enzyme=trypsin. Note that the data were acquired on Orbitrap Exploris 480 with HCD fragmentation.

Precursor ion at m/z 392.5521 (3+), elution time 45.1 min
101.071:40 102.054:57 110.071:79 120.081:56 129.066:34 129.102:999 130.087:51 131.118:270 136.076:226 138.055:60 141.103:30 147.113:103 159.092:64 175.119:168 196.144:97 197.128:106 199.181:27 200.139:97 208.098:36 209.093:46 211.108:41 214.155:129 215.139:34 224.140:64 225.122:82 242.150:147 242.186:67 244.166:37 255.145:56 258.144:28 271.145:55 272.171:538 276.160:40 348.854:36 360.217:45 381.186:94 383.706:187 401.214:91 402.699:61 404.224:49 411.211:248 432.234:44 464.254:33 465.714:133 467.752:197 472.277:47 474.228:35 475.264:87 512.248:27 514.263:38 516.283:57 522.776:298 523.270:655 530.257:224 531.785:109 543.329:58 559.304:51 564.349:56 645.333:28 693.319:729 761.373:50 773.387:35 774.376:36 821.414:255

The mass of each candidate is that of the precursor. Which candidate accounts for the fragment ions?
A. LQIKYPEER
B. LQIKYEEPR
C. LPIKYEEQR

Option B, LQIKYEEPR. Number of matched b and y ions: 8 for A, 10 for B and 2 for C.

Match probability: 0.99
Fragment matches: 175.119 y1+ | 272.171 y2+ | 401.214 y3+ | 530.257 y4+ | 693.319 y5+ | 821.414 y6+ | 411.211 y6++ | 467.752 y7++ | 531.785 y8++ | 242.150 b2+ | 255.145 y2-NH3+ | 512.248 y4-H2O+ | 402.699 y6-NH3++ | 522.776 y8-H2O++ | 523.270 y8-NH3++ | 224.140 b2-H2O+ | 225.122 b2-NH3+ | 214.155 a2+ | 242.186 int IK | 101.071 immonium Q | 102.054 immonium E | 136.076 immonium Y